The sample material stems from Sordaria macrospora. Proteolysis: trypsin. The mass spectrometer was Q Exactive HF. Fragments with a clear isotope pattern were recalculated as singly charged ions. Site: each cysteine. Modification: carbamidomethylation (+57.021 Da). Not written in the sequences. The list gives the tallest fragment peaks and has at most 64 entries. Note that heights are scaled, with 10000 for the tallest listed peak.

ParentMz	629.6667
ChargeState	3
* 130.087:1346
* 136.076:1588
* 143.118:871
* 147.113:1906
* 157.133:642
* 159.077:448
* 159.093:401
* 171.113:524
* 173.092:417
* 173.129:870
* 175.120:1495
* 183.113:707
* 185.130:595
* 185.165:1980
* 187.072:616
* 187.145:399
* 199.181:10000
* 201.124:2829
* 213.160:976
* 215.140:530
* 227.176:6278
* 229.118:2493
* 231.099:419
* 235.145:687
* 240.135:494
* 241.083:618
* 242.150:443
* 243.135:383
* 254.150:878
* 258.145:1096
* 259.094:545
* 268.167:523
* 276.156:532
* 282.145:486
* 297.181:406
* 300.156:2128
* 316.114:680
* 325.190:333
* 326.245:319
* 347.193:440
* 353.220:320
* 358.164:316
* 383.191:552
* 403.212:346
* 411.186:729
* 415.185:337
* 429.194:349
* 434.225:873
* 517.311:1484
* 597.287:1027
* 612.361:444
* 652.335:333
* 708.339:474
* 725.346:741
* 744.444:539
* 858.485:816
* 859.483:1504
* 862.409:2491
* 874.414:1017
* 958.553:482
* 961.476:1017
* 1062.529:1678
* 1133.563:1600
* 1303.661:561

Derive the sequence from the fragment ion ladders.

Precursor m/z = 629.6667, charge = 3+, neutral mass = 1885.978 Da.

With water plus a proton (19.018) as the starting point, the y ladder from the C-terminus reads:
y1 147.113: +128.095 = K
y2 276.156: +129.043 = E
y3 347.193: +71.037 = A
y4 434.225: +87.032 = S
y5 597.287: +163.062 = Y
y6 725.346: +128.059 = Q
y7 862.409: +137.063 = H
y8 961.476: +99.067 = V
y9 1062.529: +101.053 = T
y10 1133.563: +71.034 = A
y12 1303.661: +170.098 = perhaps A + V, or G + L/I (order unknown)
MH+ minus the last y ion: 583.32 = a gap, not read here

b-ion ladder, read starting at the N-terminus, from a single proton (1.007):
b2 227.176: +226.169 = tentatively L/I + L/I
b3 326.245: +99.069 = V

Given the precursor mass, the b ion at 326.245 and the y ion at 1303.661 break bonds that are 258.09 apart: tentatively E + E

These steps get as far as [226.169 Da]V[258.09 Da][170.098 Da]ATVHQYSAEK, leaving the gaps open.

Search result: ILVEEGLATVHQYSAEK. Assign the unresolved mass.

Gap 226.169 -> IL (226.168)
Gap 258.09 -> EE (258.085)
Gap 170.098 -> GL (170.106)
The whole peptide comes to 1885.979 Da, against 1885.978 measured.

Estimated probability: 99%
Peak annotations: y1-NH3 = 130.087, imm(Y) = 136.076, GL-CO internal = 143.118, y1 = 147.113, LA-CO internal = 157.133, SA internal = 159.077, GL internal = 171.113, AT internal = 173.092, TV-CO internal = 173.129, TV-H2O internal = 183.113, LA internal = 185.130, LV-CO internal = 185.165, EG internal = 187.072, a2 = 199.181, TV internal = 201.124, LV internal = 213.160, b2 = 227.176, VE internal = 229.118, EE-CO internal = 231.099, EE-H2O internal = 241.083, GLA internal = 242.150, y2-H2O = 258.145, EE internal = 259.094, y2 = 276.156, EGL-H2O internal = 282.145, EGL internal = 300.156, EEG internal = 316.114, b3 = 326.245, y3 = 347.193, VEE internal = 358.164, VEEG internal = 415.185, y4 = 434.225, y5 = 597.287, y12(2+) = 652.335, y13-NH3(2+) = 708.339, y6 = 725.346, y7 = 862.409, y8 = 961.476, y9 = 1062.529, y10 = 1133.563, y12 = 1303.661